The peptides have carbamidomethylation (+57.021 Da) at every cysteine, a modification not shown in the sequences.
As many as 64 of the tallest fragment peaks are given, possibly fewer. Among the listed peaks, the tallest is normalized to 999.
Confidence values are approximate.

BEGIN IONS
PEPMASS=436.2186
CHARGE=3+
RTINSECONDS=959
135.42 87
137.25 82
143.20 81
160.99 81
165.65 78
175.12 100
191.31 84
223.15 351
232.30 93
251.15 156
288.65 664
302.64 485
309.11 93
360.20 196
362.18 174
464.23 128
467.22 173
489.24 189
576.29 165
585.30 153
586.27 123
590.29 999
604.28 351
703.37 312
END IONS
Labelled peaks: 175.12 y1, 360.20 y3, 489.24 y4, 590.29 y5, 703.37 y6, 464.23 y8 2+, 585.30 y10 2+, 251.15 b2, 467.22 b4, 604.28 b5, 302.64 b5 2+, 576.29 y10-H2O 2+, 362.18 b3-H2O, 586.27 b5-H2O, 223.15 a2
Match: HIESHLTEQGR (almost certain)
PTMs: none; Calculated mass: 1305.6426 Da; Intensity explained: 75%; Cleavages seen: 9 of 10; From protein: 2,3-bisphosphoglycerate-dependent phosphoglycerate mutase (gpmB, A0A060HNI8); Organism: Nitrososphaera viennensis; Measured neutral mass: 1305.634 Da; Stretches of unproven order: Q9-G10

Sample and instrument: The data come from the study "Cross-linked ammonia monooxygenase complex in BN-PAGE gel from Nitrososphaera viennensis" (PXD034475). Origin (species): Nitrososphaera viennensis EN76. Conditions of this sample: strain: EN76; material: membrane protein complex (ammonia monooxygenase band); treatment: DSSO cross-linking; medium: freshwater medium with ammonium chloride and pyruvate, continuous culture; extract: DDM membrane extract, BN-PAGE band 7. Cleaved with trypsin. Mass spectrometer Q Exactive HF, fragmentation HCD.